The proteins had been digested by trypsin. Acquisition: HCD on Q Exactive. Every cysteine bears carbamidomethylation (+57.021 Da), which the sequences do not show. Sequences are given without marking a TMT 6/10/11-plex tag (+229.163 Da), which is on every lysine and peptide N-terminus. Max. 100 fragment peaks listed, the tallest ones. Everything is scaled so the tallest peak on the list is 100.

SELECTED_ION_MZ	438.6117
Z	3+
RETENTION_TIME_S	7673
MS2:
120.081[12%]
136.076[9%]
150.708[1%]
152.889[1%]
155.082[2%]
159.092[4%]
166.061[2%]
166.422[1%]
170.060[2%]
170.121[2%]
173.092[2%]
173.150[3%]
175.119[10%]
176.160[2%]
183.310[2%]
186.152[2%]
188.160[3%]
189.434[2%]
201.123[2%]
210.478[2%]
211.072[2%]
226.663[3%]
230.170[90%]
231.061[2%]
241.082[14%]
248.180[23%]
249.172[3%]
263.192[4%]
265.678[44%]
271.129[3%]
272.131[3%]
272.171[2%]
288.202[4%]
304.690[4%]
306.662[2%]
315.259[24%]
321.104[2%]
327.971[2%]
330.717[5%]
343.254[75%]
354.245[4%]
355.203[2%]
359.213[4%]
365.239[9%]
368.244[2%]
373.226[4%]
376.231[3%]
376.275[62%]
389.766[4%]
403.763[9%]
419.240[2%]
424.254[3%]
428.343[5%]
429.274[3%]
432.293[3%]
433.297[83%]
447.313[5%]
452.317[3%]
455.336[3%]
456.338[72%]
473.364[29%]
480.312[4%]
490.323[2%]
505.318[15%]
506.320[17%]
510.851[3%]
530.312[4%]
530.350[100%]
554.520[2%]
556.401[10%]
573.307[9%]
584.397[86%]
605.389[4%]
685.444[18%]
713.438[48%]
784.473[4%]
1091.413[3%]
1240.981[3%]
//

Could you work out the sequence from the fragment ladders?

The neutral mass of the precursor (m/z 438.6117, 3+) is 1312.813 Da.

y ladder (C-terminus first), start = water + proton (19.018):
y1 376.275: +357.257 = K(+229.16)
y2 433.297: +57.022 = G
y3 530.350: +97.053 = P
Going from the last y ion to the whole peptide (MH+): 783.47 = a stretch of undetermined residues

b series | from N-terminus | start H+ (1.007):
b1 343.254: +342.247 = L/I with the terminal +229.16
b2 456.338: +113.084 = L/I
b3 584.397: +128.059 = Q
b4 713.438: +129.041 = E
b5 784.473: +71.035 = A
Remaining mass between the last b ion and MH+ - H2O: 511.34 = a stretch of undetermined residues

The match is LLQEAPGK (calculated mass 1312.812 Da). These steps cannot tell L from I.

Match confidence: very high, 99%
Ion assignments:
ion	m/z
PG internal	155.082
cleaved tag	230.170
y3++	265.678
a1	315.259
b1	343.254
y1	376.275
a2	428.343
y2	433.297
b2	456.338
y3	530.350
a3	556.401
b3	584.397
a4	685.444
b4	713.438
b5	784.473